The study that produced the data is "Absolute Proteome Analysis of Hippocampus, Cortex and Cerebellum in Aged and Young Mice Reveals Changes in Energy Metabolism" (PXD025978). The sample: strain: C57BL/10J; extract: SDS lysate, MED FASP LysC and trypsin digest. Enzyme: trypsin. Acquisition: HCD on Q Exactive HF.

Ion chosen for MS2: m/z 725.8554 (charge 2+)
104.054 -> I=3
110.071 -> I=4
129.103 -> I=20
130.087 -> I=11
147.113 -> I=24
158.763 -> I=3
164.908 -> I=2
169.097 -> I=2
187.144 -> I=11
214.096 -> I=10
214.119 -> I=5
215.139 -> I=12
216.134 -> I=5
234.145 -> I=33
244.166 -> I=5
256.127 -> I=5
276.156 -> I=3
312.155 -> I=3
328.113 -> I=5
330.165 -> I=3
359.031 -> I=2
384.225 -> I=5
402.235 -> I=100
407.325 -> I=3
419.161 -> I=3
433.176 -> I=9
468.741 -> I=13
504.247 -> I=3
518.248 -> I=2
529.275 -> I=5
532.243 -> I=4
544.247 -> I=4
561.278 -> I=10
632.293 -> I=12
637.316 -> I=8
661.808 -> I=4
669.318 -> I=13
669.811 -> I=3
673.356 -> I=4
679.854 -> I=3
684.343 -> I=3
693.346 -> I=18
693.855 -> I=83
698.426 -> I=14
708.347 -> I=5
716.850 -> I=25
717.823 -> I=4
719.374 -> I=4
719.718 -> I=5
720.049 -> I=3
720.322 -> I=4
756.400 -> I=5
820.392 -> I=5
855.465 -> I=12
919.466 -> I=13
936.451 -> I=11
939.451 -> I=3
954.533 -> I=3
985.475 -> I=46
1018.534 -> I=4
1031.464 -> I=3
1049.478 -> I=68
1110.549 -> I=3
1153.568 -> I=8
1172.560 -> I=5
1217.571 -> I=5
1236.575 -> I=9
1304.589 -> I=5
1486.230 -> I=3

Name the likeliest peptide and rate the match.
LTDCVVM[Oxidation]RDPASK (0.99)

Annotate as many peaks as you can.
y4 (402.235), precursor-CH4SO^2+ (693.855), b9 (1049.478), b9-CH4SO (985.475), y2 (234.145), precursor-H2O^2+ (716.850), y1 (147.113), y1-H2O (129.103), y12^2+ (669.318), y8 (919.466), b2 (215.139), y8-CH4SO (855.465), y1-NH3 (130.087), a2 (187.144), y10^2+ (561.278), y11 (1236.575), b4 (433.176), y12-CH4SO^2+ (637.316), b11-CH4SO (1153.568), y2-H2O (216.134), b12 (1304.589), b11 (1217.571), y7 (820.392), y7-CH4SO (756.400), internal PAS (256.127), y4-H2O (384.225), y10-CH4SO^2+ (529.275), b5 (532.243), y6 (673.356), y9 (1018.534), b3-H2O (312.155), b3 (330.165), b9-H2O (1031.464), a5 (504.247), y9-CH4SO (954.533), internal TDCV (419.161), M immonium (104.054), internal PA (169.097)

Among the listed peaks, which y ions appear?
y1, y2, y4, y6, y7, y8, y9, y10, y11 and y12.

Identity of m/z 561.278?
m/z 561.278 represents y10^2+, namely the last 10 residues (CVVMRDPASK), charge 2+.